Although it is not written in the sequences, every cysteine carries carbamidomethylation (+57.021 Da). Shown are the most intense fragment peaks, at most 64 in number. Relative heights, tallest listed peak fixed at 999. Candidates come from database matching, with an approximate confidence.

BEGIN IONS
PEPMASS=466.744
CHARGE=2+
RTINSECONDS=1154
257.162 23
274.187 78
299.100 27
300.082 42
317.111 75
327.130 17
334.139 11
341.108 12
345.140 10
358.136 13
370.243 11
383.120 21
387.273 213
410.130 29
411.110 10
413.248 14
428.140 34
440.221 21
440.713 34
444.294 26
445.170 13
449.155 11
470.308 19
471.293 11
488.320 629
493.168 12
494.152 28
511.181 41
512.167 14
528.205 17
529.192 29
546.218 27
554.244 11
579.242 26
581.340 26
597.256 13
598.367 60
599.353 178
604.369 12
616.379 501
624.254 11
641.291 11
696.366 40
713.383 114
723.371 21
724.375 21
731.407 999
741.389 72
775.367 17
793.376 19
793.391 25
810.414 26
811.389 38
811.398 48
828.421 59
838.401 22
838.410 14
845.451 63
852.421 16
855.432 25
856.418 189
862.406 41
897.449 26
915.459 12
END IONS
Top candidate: SNDQTIVR
Probability: 0.99
Other contenders: none close
Modified residues: none
Formula: C37H65N13O15
Matched intensity: 73%
Bond coverage: 6 of 7
Protein match: T9SS C-terminal target domain-containing protein (D1632_10965, A0A3M7LF37)
Position in protein: 380-387
Residues whose order the peaks leave open: V7-R8
Labelled peaks: y2+ (274.187), y3+ (387.273), y4+ (488.320), y5+ (616.379), y6+ (731.407), y7+ (845.451), b3+ (317.111), b4+ (445.170), b5+ (546.218), y2-NH3+ (257.162), y3-NH3+ (370.243), y4-H2O+ (470.308), y4-NH3+ (471.293), y5-H2O+ (598.367), y5-NH3+ (599.353), y7-NH3+ (828.421), b3-H2O+ (299.100), b3-NH3+ (300.082), b4-NH3+ (428.140), b5-H2O+ (528.205), b5-NH3+ (529.192), b6-H2O+ (641.291), int DQT-H2O (327.130), int DQT (345.140), int NDQ (358.136)

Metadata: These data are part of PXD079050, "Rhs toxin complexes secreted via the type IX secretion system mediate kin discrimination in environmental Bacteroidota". The sample comes from Chryseobacterium nematophagum. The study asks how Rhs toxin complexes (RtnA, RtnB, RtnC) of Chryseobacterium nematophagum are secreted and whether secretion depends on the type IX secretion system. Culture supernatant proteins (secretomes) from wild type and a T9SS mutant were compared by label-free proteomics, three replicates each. Conditions of this sample: material: culture supernatant (secreted proteins); genotype: wild type; time: overnight culture; extract: TCA precipitation. Cleavage enzyme: trypsin. Tandem mass spectra were obtained on timsTOF HT.